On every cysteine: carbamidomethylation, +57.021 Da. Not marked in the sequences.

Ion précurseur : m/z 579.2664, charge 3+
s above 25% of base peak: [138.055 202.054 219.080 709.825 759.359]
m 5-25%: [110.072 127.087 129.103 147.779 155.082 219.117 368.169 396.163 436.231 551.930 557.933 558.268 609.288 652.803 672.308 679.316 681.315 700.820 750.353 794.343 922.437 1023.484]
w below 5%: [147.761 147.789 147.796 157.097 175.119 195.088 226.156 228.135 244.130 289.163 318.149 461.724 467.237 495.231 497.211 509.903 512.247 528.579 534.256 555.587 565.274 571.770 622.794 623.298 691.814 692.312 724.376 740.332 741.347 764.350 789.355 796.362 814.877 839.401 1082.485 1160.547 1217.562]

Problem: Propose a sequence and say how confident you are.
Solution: AM[+15.9949]VGGSGHTKDNEFNR
Posterior probability: 99%

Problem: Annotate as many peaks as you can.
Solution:
* 759.359 = y14(2+)
* 709.825 = y13(2+)
* 219.080 = b2
* 1023.484 = y8
* 794.343 = y6
* 750.353 = y14-H2O(2+)
* 922.437 = y7
* 700.820 = y13-H2O(2+)
* 679.316 = y5
* 558.268 = precursor-CH4SO(3+) isotope
* 681.315 = y12(2+)
* 557.933 = precursor-CH4SO(3+)
* 155.082 = b2-CH4SO
* 129.103 = internal VG-CO
* 436.231 = y3
* 609.288 = y10(2+)
* 652.803 = y11(2+)
* 110.072 = imm(H)
* 672.308 = y12-H2O(2+)
* 175.119 = y1
* 512.247 = y8(2+)
* 555.587 = y15(3+)
* 571.770 = y9-H2O(2+)
* 157.097 = internal VG
* 318.149 = b3
* 1160.547 = y9
* 289.163 = y2
* 244.130 = internal KD
* 461.724 = y7(2+)
* 195.088 = internal GH
* 1217.562 = y10
* 565.274 = y4